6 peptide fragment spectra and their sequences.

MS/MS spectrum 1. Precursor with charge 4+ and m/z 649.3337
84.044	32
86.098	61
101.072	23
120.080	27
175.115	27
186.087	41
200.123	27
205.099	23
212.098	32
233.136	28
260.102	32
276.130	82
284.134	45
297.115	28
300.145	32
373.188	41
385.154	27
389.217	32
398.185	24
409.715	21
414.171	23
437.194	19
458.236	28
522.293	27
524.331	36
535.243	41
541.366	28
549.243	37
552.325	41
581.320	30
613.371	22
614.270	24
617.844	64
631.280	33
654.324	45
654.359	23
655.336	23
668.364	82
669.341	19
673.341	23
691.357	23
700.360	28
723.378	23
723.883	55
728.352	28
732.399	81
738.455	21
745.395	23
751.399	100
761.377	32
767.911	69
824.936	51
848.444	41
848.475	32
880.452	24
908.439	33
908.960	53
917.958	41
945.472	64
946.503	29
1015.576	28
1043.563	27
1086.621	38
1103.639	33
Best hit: FQLC(+57.02)VLGQNAQTMAYNITPLRR (confidence 0.90)
Molecular formula: C113H184N34O32S2
Theoretical neutral mass: 2593.3257 Da
Order not fixed by the main ion series: F1-Q2, V5-Q8, A14-T18, P19-R22
Fragment ions:
84.044	32	imm(Q-NH3)
86.098	61	imm(L/I)
101.072	23	imm(Q)
120.080	27	imm(F)
175.115	27	unknown
186.087	41	internal GQ
200.123	27	unknown
205.099	23	unknown
212.098	32	unknown
233.136	28	unknown
260.102	32	unknown
276.130	82	b2
284.134	45	unknown
297.115	28	unknown
300.145	32	unknown
373.188	41	unknown
385.154	27	unknown
389.217	32	b3
398.185	24	unknown
409.715	21	unknown
414.171	23	unknown
437.194	19	unknown
458.236	28	unknown
522.293	27	unknown
524.331	36	y4-NH3
535.243	41	unknown
541.366	28	y4
549.243	37	b4
552.325	41	y9^2+
581.320	30	unknown
613.371	22	unknown
614.270	24	unknown
617.844	64	y10^2+
631.280	33	b5-NH3
654.324	45	unknown
654.359	23	unknown
655.336	23	unknown
668.364	82	y11^2+
669.341	19	unknown
673.341	23	unknown
691.357	23	unknown
700.360	28	unknown
723.378	23	y12-H2O^2+
723.883	55	y12-NH3^2+
728.352	28	unknown
732.399	81	y12^2+
738.455	21	y6-NH3
745.395	23	unknown
751.399	100	unknown
761.377	32	unknown
767.911	69	y13^2+
824.936	51	y14^2+
848.444	41	unknown
848.475	32	unknown
880.452	24	y15-NH3^2+
908.439	33	unknown
908.960	53	y16-NH3^2+
917.958	41	unknown
945.472	64	unknown
946.503	29	unknown
1015.576	28	y8-NH3
1043.563	27	unknown
1086.621	38	y9-NH3
1103.639	33	y9

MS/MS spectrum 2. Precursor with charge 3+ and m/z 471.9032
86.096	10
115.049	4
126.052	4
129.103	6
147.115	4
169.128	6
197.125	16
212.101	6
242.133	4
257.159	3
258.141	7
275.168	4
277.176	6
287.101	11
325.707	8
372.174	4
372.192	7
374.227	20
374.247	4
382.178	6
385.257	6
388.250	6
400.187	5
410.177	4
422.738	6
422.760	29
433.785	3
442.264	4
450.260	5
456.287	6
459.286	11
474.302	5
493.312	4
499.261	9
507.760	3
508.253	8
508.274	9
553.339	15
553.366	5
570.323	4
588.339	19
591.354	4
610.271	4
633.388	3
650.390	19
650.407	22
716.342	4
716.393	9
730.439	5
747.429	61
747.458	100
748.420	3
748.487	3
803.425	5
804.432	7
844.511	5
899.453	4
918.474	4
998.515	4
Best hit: GGGDLPNSQEALQK (confidence 0.99)
Molecular formula: C58H96N18O23
Theoretical neutral mass: 1412.6896 Da
Order not fixed by the main ion series: G3-D4, P6-N7
Fragment ions:
86.096	10	imm(L/I)
115.049	4	b2
126.052	4	unknown
129.103	6	y1-H2O
147.115	4	y1
169.128	6	unknown
197.125	16	unknown
212.101	6	unknown
242.133	4	unknown
257.159	3	y2-H2O
258.141	7	y2-NH3
275.168	4	y2
277.176	6	unknown
287.101	11	b4
325.707	8	unknown
372.174	4	unknown
372.192	7	unknown
374.227	20	unknown
374.247	4	unknown
382.178	6	b5-H2O
385.257	6	unknown
388.250	6	y3
400.187	5	b5
410.177	4	unknown
422.738	6	unknown
422.760	29	unknown
433.785	3	unknown
442.264	4	y4-NH3
450.260	5	unknown
456.287	6	unknown
459.286	11	y4
474.302	5	unknown
493.312	4	unknown
499.261	9	unknown
507.760	3	y9^2+
508.253	8	unknown
508.274	9	unknown
553.339	15	unknown
553.366	5	unknown
570.323	4	y5-H2O
588.339	19	y5
591.354	4	unknown
610.271	4	unknown
633.388	3	unknown
650.390	19	unknown
650.407	22	unknown
716.342	4	unknown
716.393	9	y6
730.439	5	unknown
747.429	61	unknown
747.458	100	unknown
748.420	3	unknown
748.487	3	unknown
803.425	5	y7
804.432	7	unknown
844.511	5	unknown
899.453	4	y8-H2O
918.474	4	unknown
998.515	4	unknown

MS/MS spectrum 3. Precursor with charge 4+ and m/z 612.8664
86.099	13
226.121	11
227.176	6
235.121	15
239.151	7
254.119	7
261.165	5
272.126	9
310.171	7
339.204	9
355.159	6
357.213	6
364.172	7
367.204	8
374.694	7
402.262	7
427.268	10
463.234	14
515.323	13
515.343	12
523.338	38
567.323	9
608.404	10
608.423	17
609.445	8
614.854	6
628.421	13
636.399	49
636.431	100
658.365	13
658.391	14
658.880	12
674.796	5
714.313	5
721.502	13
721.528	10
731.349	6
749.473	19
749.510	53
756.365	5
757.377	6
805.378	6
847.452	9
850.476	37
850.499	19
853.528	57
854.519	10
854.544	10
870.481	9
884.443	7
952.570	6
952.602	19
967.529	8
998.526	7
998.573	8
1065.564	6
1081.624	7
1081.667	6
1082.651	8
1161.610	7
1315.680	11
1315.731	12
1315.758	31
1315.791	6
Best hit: VRPVALIPSSIPHEVPQILINR (confidence 0.90)
Molecular formula: C112H190N32O29
Theoretical neutral mass: 2447.4376 Da
Order not fixed by the main ion series: V1-A5, P8-I11, P12-H13, P16-Q17, L19-R22
Fragment ions:
86.099	13	imm(L/I)
226.121	11	internal PQ
227.176	6	internal LI
235.121	15	internal PH
239.151	7	b2-NH3
254.119	7	unknown
261.165	5	unknown
272.126	9	internal PSS
310.171	7	unknown
339.204	9	internal PQI
355.159	6	unknown
357.213	6	unknown
364.172	7	unknown
367.204	8	unknown
374.694	7	unknown
402.262	7	unknown
427.268	10	y7^2+
463.234	14	internal PHEV
515.323	13	y4
515.343	12	unknown
523.338	38	b5
567.323	9	y15^3+
608.404	10	unknown
608.423	17	a6
609.445	8	unknown
614.854	6	unknown
628.421	13	y5
636.399	49	unknown
636.431	100	b6
658.365	13	y11^2+
658.391	14	unknown
658.880	12	unknown
674.796	5	unknown
714.313	5	unknown
721.502	13	unknown
721.528	10	unknown
731.349	6	unknown
749.473	19	unknown
749.510	53	b7
756.365	5	unknown
757.377	6	unknown
805.378	6	unknown
847.452	9	unknown
850.476	37	y15^2+
850.499	19	unknown
853.528	57	y7
854.519	10	unknown
854.544	10	unknown
870.481	9	unknown
884.443	7	unknown
952.570	6	unknown
952.602	19	y8
967.529	8	unknown
998.526	7	unknown
998.573	8	unknown
1065.564	6	unknown
1081.624	7	y9
1081.667	6	unknown
1082.651	8	unknown
1161.610	7	unknown
1315.680	11	unknown
1315.731	12	unknown
1315.758	31	y11
1315.791	6	unknown

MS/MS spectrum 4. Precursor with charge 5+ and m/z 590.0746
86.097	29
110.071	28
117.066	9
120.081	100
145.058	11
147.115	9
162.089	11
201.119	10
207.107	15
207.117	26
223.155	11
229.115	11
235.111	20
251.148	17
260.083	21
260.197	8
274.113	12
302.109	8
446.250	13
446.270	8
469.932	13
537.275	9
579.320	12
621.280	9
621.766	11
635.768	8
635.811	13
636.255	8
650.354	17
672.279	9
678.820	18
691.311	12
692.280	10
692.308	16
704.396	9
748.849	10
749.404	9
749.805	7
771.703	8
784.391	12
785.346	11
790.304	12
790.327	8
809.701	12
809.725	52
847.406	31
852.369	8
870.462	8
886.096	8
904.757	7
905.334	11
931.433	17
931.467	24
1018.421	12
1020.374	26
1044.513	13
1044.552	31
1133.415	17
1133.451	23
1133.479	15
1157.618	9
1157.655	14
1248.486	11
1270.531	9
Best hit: FSGDLDDQTC(+57.02)REDLHILFSNHGEIK (confidence 0.90)
Molecular formula: C126H192N36O44S
Theoretical neutral mass: 2945.3614 Da
Order not fixed by the main ion series: F1-S2, G3-D4, D6-D13, L14-H15, S19-H21, G22-E23
Fragment ions:
86.097	29	imm(L/I)
110.071	28	imm(H)
117.066	9	unknown
120.081	100	imm(F)
145.058	11	unknown
147.115	9	y1
162.089	11	unknown
201.119	10	unknown
207.107	15	unknown
207.117	26	a2
223.155	11	unknown
229.115	11	unknown
235.111	20	b2
251.148	17	unknown
260.083	21	unknown
260.197	8	y2
274.113	12	b3-H2O
302.109	8	unknown
446.250	13	unknown
446.270	8	y4
469.932	13	y12^3+
537.275	9	unknown
579.320	12	y10^2+
621.280	9	unknown
621.766	11	unknown
635.768	8	unknown
635.811	13	unknown
636.255	8	unknown
650.354	17	unknown
672.279	9	unknown
678.820	18	unknown
691.311	12	unknown
692.280	10	unknown
692.308	16	unknown
704.396	9	y12^2+
748.849	10	unknown
749.404	9	unknown
749.805	7	unknown
771.703	8	unknown
784.391	12	y7
785.346	11	unknown
790.304	12	unknown
790.327	8	unknown
809.701	12	unknown
809.725	52	y20^3+
847.406	31	y21^3+
852.369	8	unknown
870.462	8	unknown
886.096	8	unknown
904.757	7	y23^3+
905.334	11	unknown
931.433	17	unknown
931.467	24	y8
1018.421	12	unknown
1020.374	26	unknown
1044.513	13	unknown
1044.552	31	y9
1133.415	17	unknown
1133.451	23	unknown
1133.479	15	unknown
1157.618	9	y10
1157.655	14	unknown
1248.486	11	unknown
1270.531	9	unknown

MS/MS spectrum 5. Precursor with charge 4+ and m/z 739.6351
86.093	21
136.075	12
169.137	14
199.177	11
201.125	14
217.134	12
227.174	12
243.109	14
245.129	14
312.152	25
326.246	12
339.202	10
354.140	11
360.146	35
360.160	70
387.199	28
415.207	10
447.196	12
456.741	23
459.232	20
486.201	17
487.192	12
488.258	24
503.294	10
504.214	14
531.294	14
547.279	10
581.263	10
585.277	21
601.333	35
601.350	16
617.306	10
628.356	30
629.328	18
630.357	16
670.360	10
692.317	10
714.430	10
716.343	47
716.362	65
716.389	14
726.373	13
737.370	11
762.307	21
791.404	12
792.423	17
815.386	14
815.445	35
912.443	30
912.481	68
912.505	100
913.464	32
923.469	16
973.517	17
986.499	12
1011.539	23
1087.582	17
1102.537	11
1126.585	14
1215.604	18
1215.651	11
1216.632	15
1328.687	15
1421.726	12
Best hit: LLVQFQDEGGQLLGSPFDVPVDITPDR (confidence 0.90)
Molecular formula: C133H207N33O43
Theoretical neutral mass: 2954.5026 Da
Order not fixed by the main ion series: Q4-E8, G9-Q11, L13-F17, P20-V21, I23-T24, P25-R27
Fragment ions:
86.093	21	imm(L/I)
136.075	12	unknown
169.137	14	unknown
199.177	11	a2
201.125	14	unknown
217.134	12	unknown
227.174	12	b2
243.109	14	internal GGQ
245.129	14	unknown
312.152	25	unknown
326.246	12	b3
339.202	10	unknown
354.140	11	unknown
360.146	35	unknown
360.160	70	internal PFD
387.199	28	y3
415.207	10	unknown
447.196	12	unknown
456.741	23	y8^2+
459.232	20	unknown
486.201	17	unknown
487.192	12	unknown
488.258	24	unknown
503.294	10	unknown
504.214	14	unknown
531.294	14	unknown
547.279	10	unknown
581.263	10	unknown
585.277	21	unknown
601.333	35	y5
601.350	16	unknown
617.306	10	unknown
628.356	30	unknown
629.328	18	unknown
630.357	16	unknown
670.360	10	unknown
692.317	10	unknown
714.430	10	unknown
716.343	47	unknown
716.362	65	y6
716.389	14	unknown
726.373	13	unknown
737.370	11	unknown
762.307	21	unknown
791.404	12	unknown
792.423	17	unknown
815.386	14	unknown
815.445	35	unknown
912.443	30	unknown
912.481	68	y8
912.505	100	unknown
913.464	32	unknown
923.469	16	unknown
973.517	17	b8
986.499	12	unknown
1011.539	23	y9
1087.582	17	unknown
1102.537	11	unknown
1126.585	14	y10
1215.604	18	b11
1215.651	11	unknown
1216.632	15	unknown
1328.687	15	b12
1421.726	12	y26^2+

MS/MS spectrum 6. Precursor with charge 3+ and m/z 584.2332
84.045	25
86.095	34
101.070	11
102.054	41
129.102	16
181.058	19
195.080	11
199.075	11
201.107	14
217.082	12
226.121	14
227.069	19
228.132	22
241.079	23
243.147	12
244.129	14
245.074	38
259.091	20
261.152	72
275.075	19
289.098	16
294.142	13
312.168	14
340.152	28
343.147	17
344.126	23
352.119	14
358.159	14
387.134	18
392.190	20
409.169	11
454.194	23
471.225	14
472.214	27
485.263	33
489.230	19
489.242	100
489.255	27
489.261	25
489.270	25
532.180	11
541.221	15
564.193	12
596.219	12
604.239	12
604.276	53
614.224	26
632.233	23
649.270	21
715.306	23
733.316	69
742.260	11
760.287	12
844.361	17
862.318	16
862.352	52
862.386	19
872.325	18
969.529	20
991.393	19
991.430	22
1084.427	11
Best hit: EDLNC(+57.02)QEEEDPMNK (confidence 0.99)
Molecular formula: C68H107N19O31S2
Theoretical neutral mass: 1749.6822 Da
Order not fixed by the main ion series: E1-D2, N4-C5, N13-K14
Fragment ions:
84.045	25	imm(E-H2O)
86.095	34	imm(L/I)
101.070	11	imm(Q)
102.054	41	a1
129.102	16	y1-H2O
181.058	19	unknown
195.080	11	unknown
199.075	11	unknown
201.107	14	unknown
217.082	12	a2
226.121	14	unknown
227.069	19	b2-H2O
228.132	22	internal LN
241.079	23	internal EE-H2O
243.147	12	unknown
244.129	14	y2-NH3
245.074	38	b2
259.091	20	internal EE
261.152	72	y2
275.075	19	unknown
289.098	16	unknown
294.142	13	unknown
312.168	14	unknown
340.152	28	b3-H2O
343.147	17	unknown
344.126	23	internal DPM
352.119	14	unknown
358.159	14	b3
387.134	18	unknown
392.190	20	y3
409.169	11	unknown
454.194	23	b4-H2O
471.225	14	unknown
472.214	27	y4-NH3
485.263	33	unknown
489.230	19	unknown
489.242	100	unknown
489.255	27	y4
489.261	25	unknown
489.270	25	unknown
532.180	11	internal NC(+57.02)QE
541.221	15	unknown
564.193	12	unknown
596.219	12	unknown
604.239	12	a5
604.276	53	y5
614.224	26	b5-H2O
632.233	23	b5
649.270	21	unknown
715.306	23	y6-H2O
733.316	69	y6
742.260	11	unknown
760.287	12	b6
844.361	17	y7-H2O
862.318	16	unknown
862.352	52	y7
862.386	19	unknown
872.325	18	unknown
969.529	20	unknown
991.393	19	y8
991.430	22	unknown
1084.427	11	unknown

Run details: The specimen is from Homo sapiens. The protease here was trypsin. Which instrument? TripleTOF 5600.